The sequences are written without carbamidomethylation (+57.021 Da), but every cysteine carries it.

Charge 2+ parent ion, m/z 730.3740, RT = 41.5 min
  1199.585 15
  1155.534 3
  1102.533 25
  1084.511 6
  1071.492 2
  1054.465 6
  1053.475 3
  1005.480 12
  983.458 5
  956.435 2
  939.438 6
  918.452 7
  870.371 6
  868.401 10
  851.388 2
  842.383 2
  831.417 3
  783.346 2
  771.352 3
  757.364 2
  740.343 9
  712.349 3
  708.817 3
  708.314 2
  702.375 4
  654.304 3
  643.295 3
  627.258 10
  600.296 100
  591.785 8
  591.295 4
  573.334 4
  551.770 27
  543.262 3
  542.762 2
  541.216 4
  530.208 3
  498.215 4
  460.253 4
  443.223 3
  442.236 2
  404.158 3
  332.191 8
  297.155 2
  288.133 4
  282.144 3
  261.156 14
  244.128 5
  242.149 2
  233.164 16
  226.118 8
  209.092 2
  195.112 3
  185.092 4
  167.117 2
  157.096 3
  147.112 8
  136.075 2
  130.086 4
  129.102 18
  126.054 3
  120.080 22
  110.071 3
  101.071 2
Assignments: 147.112 (y(1)) | 332.191 (y(3)) | 460.253 (y(4)) | 573.334 (y(5)) | 702.375 (y(6)) | 831.417 (y(7)) | 918.452 (y(8)) | 1005.480 (y(9)) | 1102.533 (y(10)) | 551.770 (y(10)++) | 600.296 (y(11)++) | 261.156 (b(2)) | 1199.585 (b(11)) | 129.102 (y(1)-H2O) | 130.086 (y(1)-NH3) | 244.128 (y(2)-NH3) | 442.236 (y(4)-H2O) | 443.223 (y(4)-NH3) | 542.762 (y(10)-H2O++) | 543.262 (y(10)-NH3++) | 591.295 (y(11)-H2O++) | 591.785 (y(11)-NH3++) | 233.164 (a(2)) | 157.096 (int PS-CO) | 167.117 (int PP-CO) | 185.092 (int PS) | 195.112 (int PP) | 242.149 (int LQ) | 282.144 (int PPS) | 498.215 (int PPSSE) | 530.208 (int PSSEE) | 627.258 (int PPSSEE) | 643.295 (int PSSEEL) | 101.071 (imm(Q)) | 120.080 (imm(F))
Top hit: LFPPSSEELQANK, 99%
PTMs: none | Molecular formula: C65H102N16O22 | Specificity: one end was not made by the enzyme

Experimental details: Sample source (organism): Homo sapiens. Saliva from people presenting with symptoms suggestive of tuberculosis was profiled by label-free shotgun proteomics to find candidate diagnostic protein biomarkers. Eleven confirmed TB cases were age-matched with eleven patients with other respiratory diseases, and pooled TB and non-TB samples were also run. The sample: material: saliva. Peptides were produced with trypsin as the protease. Acquisition details: instrument Q Exactive, fragmentation HCD.